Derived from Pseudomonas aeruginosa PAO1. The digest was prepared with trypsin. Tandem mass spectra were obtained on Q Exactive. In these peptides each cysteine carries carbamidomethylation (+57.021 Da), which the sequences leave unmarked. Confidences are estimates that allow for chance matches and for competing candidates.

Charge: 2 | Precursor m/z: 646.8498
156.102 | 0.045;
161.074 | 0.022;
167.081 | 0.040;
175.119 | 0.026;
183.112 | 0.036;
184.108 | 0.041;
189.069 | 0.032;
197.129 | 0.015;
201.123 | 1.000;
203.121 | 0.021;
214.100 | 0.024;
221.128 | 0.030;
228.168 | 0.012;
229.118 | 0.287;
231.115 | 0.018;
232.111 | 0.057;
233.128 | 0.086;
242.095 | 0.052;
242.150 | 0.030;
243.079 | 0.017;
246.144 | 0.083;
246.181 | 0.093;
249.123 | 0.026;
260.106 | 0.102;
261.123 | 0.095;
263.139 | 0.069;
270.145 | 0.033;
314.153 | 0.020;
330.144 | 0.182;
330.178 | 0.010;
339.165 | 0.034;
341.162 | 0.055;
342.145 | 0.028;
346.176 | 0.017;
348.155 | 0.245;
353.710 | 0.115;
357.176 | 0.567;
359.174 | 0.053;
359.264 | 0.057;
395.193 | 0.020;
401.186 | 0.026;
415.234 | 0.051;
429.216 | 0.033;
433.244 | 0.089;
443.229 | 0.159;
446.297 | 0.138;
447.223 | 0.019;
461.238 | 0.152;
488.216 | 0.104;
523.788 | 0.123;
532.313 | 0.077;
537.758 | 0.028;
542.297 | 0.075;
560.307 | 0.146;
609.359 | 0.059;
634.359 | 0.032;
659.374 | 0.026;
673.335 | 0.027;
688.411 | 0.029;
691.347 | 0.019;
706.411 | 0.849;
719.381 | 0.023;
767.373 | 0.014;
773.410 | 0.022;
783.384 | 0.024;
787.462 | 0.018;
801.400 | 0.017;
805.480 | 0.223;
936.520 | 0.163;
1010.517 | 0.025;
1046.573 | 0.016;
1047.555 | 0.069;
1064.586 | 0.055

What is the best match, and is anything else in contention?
{"DIQMVPYSIVK": "99%"}

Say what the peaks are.
201.12: a2+; 706.41: y6+; 357.18: b3+; 229.12: b2+; 348.16: internal-PYS; 805.48: y7+; 330.14: internal-PYS-H2O; 936.52: y8+; 461.24: internal-PYSI; 560.31: internal-PYSIV; 446.30: y4+; 523.79: y9-H2O++; 353.71: y6++; 488.22: b4+; 260.11: internal-QM; 261.12: internal-PY; 246.18: y2+; 233.13: internal-PY-CO; 1047.56: y9-NH3+; 609.36: y5+; 359.26: y3+; 232.11: internal-QM-CO; 1064.59: y9+; 359.17: internal-QMV; 339.17: b3-H2O+; 242.15: internal-IQ; 203.12: internal-MV-CO; 447.22: internal-VPYS; 787.46: y7-H2O+; 231.12: internal-MV; 1046.57: y9-H2O+; 197.13: internal-VP; 228.17: y2-H2O+

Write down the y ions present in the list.
y2, y3, y4, y5, y6, y7, y8 and y9.

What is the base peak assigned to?
The identity of the m/z 201.123 peak is a2+: the first 2 residues (DI), charge 1+, minus CO.

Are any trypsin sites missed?
Zero.

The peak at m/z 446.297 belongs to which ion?
For m/z 446.297, the assignment is y4+: the last 4 residues (SIVK), charge 1+.